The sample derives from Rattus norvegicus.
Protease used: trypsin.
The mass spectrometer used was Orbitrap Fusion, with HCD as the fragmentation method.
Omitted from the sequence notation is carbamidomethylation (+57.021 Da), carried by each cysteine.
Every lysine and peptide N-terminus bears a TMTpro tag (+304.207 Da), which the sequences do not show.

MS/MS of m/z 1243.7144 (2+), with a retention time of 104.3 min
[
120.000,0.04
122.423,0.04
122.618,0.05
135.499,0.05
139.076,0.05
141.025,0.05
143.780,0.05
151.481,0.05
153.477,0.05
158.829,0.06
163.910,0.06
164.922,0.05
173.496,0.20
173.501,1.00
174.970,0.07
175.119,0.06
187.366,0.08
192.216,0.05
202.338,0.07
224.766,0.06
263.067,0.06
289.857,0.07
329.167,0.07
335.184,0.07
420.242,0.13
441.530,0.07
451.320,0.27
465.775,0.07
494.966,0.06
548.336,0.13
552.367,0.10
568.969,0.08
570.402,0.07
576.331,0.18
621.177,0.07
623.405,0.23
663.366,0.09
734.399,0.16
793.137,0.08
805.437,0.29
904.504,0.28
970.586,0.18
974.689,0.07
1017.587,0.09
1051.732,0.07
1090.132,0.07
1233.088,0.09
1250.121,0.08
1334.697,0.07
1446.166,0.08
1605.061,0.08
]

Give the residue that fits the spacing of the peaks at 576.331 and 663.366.
Taking the difference yields 87.035, in agreement with serine (S), residue mass 87.032.

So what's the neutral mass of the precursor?
M = (m/z − 1.00728) × 2 = 2485.414 Da.

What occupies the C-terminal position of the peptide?
Residue: lysine (K).

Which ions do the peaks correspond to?
| m/z | ion |
|---|---|
| 420.242 | b1 |
| 451.320 | y1 |
| 548.336 | a3 |
| 552.367 | y2 |
| 576.331 | b3 |
| 623.405 | y3 |
| 663.366 | b4 |
| 734.399 | b5 |
| 805.437 | b6 |
| 904.504 | b7 |
| 970.586 | y6 |
| 1017.587 | b8 |

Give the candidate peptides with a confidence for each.
1) DGVSAAVISAELVSFLATK, 0.90

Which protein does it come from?
Phosphoglucomutase 2 (Pgm2, F7FLB2), residues 470 to 488.